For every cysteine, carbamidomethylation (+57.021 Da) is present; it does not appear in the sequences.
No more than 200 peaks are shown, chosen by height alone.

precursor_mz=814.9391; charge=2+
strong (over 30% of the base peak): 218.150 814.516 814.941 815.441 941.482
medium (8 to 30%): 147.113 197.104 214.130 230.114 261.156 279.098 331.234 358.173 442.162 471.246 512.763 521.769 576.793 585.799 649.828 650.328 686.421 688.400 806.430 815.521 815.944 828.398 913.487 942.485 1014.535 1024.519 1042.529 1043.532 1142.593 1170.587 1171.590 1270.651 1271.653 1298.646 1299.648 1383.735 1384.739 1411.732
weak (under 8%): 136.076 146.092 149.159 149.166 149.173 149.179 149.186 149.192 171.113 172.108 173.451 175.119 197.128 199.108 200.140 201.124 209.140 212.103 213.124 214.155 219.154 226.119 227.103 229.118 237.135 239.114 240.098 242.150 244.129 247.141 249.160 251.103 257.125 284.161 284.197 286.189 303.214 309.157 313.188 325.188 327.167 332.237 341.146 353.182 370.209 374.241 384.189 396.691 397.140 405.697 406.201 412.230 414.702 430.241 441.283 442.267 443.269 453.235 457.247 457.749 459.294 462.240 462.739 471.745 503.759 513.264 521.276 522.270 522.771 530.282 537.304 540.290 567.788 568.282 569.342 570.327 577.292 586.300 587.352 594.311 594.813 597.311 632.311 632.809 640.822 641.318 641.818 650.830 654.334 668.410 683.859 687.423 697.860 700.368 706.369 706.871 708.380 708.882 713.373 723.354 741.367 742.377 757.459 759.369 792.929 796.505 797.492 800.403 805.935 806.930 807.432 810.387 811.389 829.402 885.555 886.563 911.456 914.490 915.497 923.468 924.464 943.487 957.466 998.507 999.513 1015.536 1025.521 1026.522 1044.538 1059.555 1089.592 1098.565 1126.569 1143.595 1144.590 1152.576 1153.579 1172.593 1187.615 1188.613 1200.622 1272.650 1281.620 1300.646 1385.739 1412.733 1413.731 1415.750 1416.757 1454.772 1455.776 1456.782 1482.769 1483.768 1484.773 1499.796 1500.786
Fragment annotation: y1 at 147.113; y2 at 218.150; y3 at 331.234; y4 at 459.294; y5 at 587.352; y6 at 688.400; y11 at 1089.592; y14 at 1415.750; y14++ at 708.380; b2 at 214.130; b4 at 412.230; b5 at 540.290; b6 at 597.311; b7 at 654.334; b8 at 741.367; b9 at 828.398; b9++ at 414.702; b10 at 941.482; b10++ at 471.246; b11 at 1042.529; b11++ at 521.769; b12 at 1170.587; b12++ at 585.799; b13 at 1298.646; b13++ at 649.828; b14 at 1411.732; b14++ at 706.369; b15 at 1482.769; y2-H2O at 200.140; y2-NH3 at 201.124; y4-H2O at 441.283; y4-NH3 at 442.267; y5-NH3 at 570.327; y12-NH3 at 1200.622; b2-NH3 at 197.104; b8-H2O at 723.354; b9-H2O at 810.387; b9-H2O++ at 405.697; b10-H2O at 923.468; b10-H2O++ at 462.240; b11-H2O at 1024.519; b11-H2O++ at 512.763; b12-H2O at 1152.576; b12-H2O++ at 576.793; b13-NH3 at 1281.620; b13-H2O++ at 640.822; b13-NH3++ at 641.318; b14-NH3++ at 697.860; a8 at 713.373; a9 at 800.403; a10 at 913.487; a11 at 1014.535; a12 at 1142.593; a13 at 1270.651; a14 at 1383.735; a15 at 1454.772; prec-H2O++ at 805.935; prec-NH3++ at 806.430; prec++ at 814.941; int PT-CO at 171.113; int PT at 199.108; int TQ-H2O at 212.103; int QL-CO at 214.155; int TQ at 230.114; int QL at 242.150; int QQ at 257.125; int PTQ-H2O at 309.157; int QLA at 313.188; int PTQ at 327.167; int TQQ at 358.173; int QQL at 370.209; int PTQG at 384.189; y2 M+1 at 219.154; y3 M+1 at 332.237; b9-H2O++ M+1 at 406.201; y4-NH3 M+1 at 443.269; b10-H2O++ M+1 at 462.739; b10++ M+1 at 471.745; b11-H2O++ M+1 at 513.264; b11++ M+1 at 522.270; b11++ M+2 at 522.771; b12-H2O++ M+1 at 577.292; b12++ M+1 at 586.300; b13-NH3++ M+1 at 641.818; b13++ M+1 at 650.328; b13++ M+2 at 650.830; b14++ M+1 at 706.871; y14++ M+1 at 708.882; b8 M+1 at 742.377; prec-NH3++ M+1 at 806.930; prec-NH3++ M+2 at 807.432; b9-H2O M+1 at 811.389; prec++ M+1 at 815.441; prec++ M+2 at 815.944; b9 M+1 at 829.402; a10 M+1 at 914.490; a10 M+2 at 915.497; b10-H2O M+1 at 924.464; b10 M+1 at 942.485; b10 M+2 at 943.487; a11 M+1 at 1015.536; b11-H2O M+1 at 1025.521; b11-H2O M+2 at 1026.522; b11 M+1 at 1043.532; b11 M+2 at 1044.538; a12 M+1 at 1143.595; a12 M+2 at 1144.590; b12-H2O M+1 at 1153.579; b12 M+1 at 1171.590; b12 M+2 at 1172.593; a13 M+1 at 1271.653; a13 M+2 at 1272.650; b13 M+1 at 1299.648; b13 M+2 at 1300.646; a14 M+1 at 1384.739; a14 M+2 at 1385.739; b14 M+1 at 1412.733; b14 M+2 at 1413.731; y14 M+1 at 1416.757; a15 M+1 at 1455.776; a15 M+2 at 1456.782; b15 M+1 at 1483.768; b15 M+2 at 1484.773
Proposed peptide: GRPTQGGSSITQQLAK
Est. probability: 99%
Modifications: none
Calculated mass: 1627.8642 Da
Bond coverage: 13 of 15
Protein match: Penicillin-binding protein, 1A family (HMPREF0397_2079, D5RFU4)
Residues: 114-129
Measured neutral mass: 1627.864 Da

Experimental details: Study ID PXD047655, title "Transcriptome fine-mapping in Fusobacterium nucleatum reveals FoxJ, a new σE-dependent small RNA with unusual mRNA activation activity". Organism of origin: Fusobacterium nucleatum subsp. nucleatum ATCC 23726. Sample details: strain: ATCC 23726; material: cells; genome: NZ_CP028109.1. enzyme=trypsin. Instrument used: Orbitrap Fusion. Fragmentation used: HCD.